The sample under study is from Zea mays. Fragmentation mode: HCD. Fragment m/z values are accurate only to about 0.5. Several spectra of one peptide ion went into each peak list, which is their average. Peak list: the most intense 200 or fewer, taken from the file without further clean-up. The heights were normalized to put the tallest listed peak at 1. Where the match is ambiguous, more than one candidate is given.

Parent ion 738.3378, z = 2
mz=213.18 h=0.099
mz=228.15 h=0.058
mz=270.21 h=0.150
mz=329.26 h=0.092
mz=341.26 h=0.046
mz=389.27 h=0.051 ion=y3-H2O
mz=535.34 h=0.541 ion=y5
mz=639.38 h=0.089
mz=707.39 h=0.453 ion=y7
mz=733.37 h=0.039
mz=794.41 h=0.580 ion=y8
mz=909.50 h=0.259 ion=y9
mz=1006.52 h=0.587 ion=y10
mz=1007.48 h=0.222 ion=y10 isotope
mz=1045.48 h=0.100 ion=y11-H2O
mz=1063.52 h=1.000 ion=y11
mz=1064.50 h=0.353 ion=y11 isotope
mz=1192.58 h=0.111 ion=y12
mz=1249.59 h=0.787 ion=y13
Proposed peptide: LLGEGPDSGDGAMEK
Confidence in the match: 99%
PTMs: none | Chemical formula: C60H98N16O25S | Monoisotopic mass: 1474.6610 Da | Bonds covered: 8 of 14